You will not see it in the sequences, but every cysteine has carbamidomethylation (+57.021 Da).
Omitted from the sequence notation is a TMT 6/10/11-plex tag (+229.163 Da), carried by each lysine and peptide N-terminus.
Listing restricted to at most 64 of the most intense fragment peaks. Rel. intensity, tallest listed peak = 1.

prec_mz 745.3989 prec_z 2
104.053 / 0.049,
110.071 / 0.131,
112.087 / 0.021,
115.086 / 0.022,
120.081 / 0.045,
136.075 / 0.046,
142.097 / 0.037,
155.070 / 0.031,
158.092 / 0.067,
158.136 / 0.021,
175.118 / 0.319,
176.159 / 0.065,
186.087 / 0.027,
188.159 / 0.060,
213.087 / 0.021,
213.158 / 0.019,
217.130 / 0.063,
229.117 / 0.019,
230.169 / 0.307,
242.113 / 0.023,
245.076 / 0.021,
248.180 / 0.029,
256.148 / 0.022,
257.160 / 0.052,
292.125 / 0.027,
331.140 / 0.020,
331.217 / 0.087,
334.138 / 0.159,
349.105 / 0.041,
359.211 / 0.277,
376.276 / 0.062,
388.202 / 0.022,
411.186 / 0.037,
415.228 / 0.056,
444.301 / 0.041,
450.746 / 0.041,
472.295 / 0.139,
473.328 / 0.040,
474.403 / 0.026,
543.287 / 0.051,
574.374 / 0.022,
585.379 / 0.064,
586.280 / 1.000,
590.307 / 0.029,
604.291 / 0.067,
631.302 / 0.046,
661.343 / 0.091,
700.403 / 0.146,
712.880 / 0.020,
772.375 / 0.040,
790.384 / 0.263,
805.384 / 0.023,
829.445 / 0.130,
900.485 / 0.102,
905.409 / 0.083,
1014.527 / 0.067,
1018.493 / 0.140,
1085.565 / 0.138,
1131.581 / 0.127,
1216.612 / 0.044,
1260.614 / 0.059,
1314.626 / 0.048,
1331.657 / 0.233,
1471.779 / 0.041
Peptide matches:
  EILDEANAMVR: 99%
Cleavages seen: 10 of 10
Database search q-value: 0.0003
Species: Nematostella vectensis
Precursor neutral mass: 1488.783 Da
Order taken from the database: none
Fragment annotation:
104.053 / 0.049 = immonium M,
110.071 / 0.131 = unassigned,
112.087 / 0.021 = immonium R-NH3,
115.086 / 0.022 = unassigned,
120.081 / 0.045 = unassigned,
136.075 / 0.046 = unassigned,
142.097 / 0.037 = unassigned,
155.070 / 0.031 = unassigned,
158.092 / 0.067 = y1-NH3,
158.136 / 0.021 = unassigned,
175.118 / 0.319 = y1,
176.159 / 0.065 = unassigned,
186.087 / 0.027 = internal-AN,
188.159 / 0.060 = unassigned,
213.087 / 0.021 = unassigned,
213.158 / 0.019 = unassigned,
217.130 / 0.063 = unassigned,
229.117 / 0.019 = internal-LD,
230.169 / 0.307 = whole tag,
242.113 / 0.023 = unassigned,
245.076 / 0.021 = internal-DE,
248.180 / 0.029 = unassigned,
256.148 / 0.022 = unassigned,
257.160 / 0.052 = y2-NH3,
292.125 / 0.027 = unassigned,
331.140 / 0.020 = unassigned,
331.217 / 0.087 = a1,
334.138 / 0.159 = unassigned,
349.105 / 0.041 = unassigned,
359.211 / 0.277 = b1,
376.276 / 0.062 = unassigned,
388.202 / 0.022 = y3-NH3,
411.186 / 0.037 = unassigned,
415.228 / 0.056 = unassigned,
444.301 / 0.041 = a2,
450.746 / 0.041 = unassigned,
472.295 / 0.139 = b2,
473.328 / 0.040 = unassigned,
474.403 / 0.026 = unassigned,
543.287 / 0.051 = unassigned,
574.374 / 0.022 = unassigned,
585.379 / 0.064 = b3,
586.280 / 1.000 = unassigned,
590.307 / 0.029 = y5,
604.291 / 0.067 = unassigned,
631.302 / 0.046 = unassigned,
661.343 / 0.091 = y6,
700.403 / 0.146 = b4,
712.880 / 0.020 = unassigned,
772.375 / 0.040 = y7-H2O,
790.384 / 0.263 = y7,
805.384 / 0.023 = unassigned,
829.445 / 0.130 = b5,
900.485 / 0.102 = b6,
905.409 / 0.083 = y8,
1014.527 / 0.067 = b7,
1018.493 / 0.140 = y9,
1085.565 / 0.138 = b8,
1131.581 / 0.127 = y10,
1216.612 / 0.044 = b9,
1260.614 / 0.059 = unassigned,
1314.626 / 0.048 = unassigned,
1331.657 / 0.233 = unassigned,
1471.779 / 0.041 = unassigned

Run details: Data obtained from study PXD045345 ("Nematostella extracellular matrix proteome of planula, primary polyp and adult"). Derived from Nematostella vectensis. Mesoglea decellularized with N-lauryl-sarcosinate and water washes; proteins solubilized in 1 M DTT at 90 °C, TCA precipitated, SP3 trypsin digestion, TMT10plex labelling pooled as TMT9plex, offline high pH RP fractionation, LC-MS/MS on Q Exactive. Conditions of this sample: material: decellularized mesoglea (extracellular matrix). Protease for the digest: trypsin. Measurements were performed with Q Exactive as the instrument.